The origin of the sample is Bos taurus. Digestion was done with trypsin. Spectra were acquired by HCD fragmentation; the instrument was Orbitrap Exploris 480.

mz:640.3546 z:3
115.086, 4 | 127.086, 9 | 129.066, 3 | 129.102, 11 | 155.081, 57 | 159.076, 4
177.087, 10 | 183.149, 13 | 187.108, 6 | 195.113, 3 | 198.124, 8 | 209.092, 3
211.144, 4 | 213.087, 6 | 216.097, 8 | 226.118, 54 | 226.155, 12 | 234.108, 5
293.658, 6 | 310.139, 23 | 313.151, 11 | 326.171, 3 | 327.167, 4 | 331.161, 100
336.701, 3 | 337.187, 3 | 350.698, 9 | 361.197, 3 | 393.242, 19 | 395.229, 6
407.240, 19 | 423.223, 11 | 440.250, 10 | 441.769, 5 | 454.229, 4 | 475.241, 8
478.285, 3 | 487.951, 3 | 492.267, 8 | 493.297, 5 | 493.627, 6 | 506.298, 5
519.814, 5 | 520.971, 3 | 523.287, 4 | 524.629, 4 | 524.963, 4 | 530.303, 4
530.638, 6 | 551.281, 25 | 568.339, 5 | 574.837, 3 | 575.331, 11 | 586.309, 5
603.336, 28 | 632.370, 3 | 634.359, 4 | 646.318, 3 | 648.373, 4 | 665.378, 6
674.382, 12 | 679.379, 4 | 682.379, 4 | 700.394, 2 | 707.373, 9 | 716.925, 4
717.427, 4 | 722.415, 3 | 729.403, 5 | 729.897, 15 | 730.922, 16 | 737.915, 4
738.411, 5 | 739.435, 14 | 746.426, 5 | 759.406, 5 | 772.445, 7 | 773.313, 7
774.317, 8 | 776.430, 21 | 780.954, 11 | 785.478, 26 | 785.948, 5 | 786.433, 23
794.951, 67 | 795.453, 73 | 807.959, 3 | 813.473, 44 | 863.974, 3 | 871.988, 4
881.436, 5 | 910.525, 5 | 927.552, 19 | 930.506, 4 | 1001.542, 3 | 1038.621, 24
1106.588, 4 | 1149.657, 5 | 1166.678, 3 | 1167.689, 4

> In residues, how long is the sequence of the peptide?
It has 18 residues.

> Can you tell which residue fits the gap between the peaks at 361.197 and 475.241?
That is a gap of 114.044, so it matches asparagine (N) (residue mass 114.043).

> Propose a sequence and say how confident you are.
RGFNKPIPKPPDLQPGAS
Match confidence: very strong
Other contenders: none

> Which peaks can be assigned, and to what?
127.09 → internal PG-CO
129.07 → internal GA
155.08 → internal PG
159.08 → y2-H2O
177.09 → y2
183.15 → internal PI-CO
195.11 → internal PP
198.12 → internal QP-CO
211.14 → internal PI
213.09 → internal PD
216.10 → y3-H2O
226.12 → internal QP
226.16 → internal KP
234.11 → y3
293.66 → b5-NH3++
310.14 → internal PPD
313.15 → y4-H2O
326.17 → internal PDL
331.16 → y4
350.70 → b6++
361.20 → b3
407.24 → b7++
423.22 → internal PPDL
454.23 → internal PDLQ
475.24 → b4
519.81 → b9++
551.28 → internal PPDLQ
568.34 → b10++
586.31 → b5-NH3
603.34 → b5
648.37 → internal PKPPDL
665.38 → b12-H2O++
674.38 → b12++
682.38 → b6-H2O
700.39 → b6
722.42 → b13-NH3++
730.92 → b13++
785.48 → a7
785.95 → b14-H2O++
786.43 → b14-NH3++
794.95 → b14++
795.45 → b14++ iso1
813.47 → b7
871.99 → b16++
881.44 → y9
910.53 → b8
1038.62 → b9
1106.59 → y11

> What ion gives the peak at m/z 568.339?
Ion: b10++. m/z: 568.339. Corresponds to the first 10 residues (RGFNKPIPKP), charge 2+.

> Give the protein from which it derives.
Retinal guanylyl cyclase 1 (GUCY2D, P55203), residues 1065 to 1082.

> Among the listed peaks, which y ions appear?
y2, y3, y4, y9 and y11.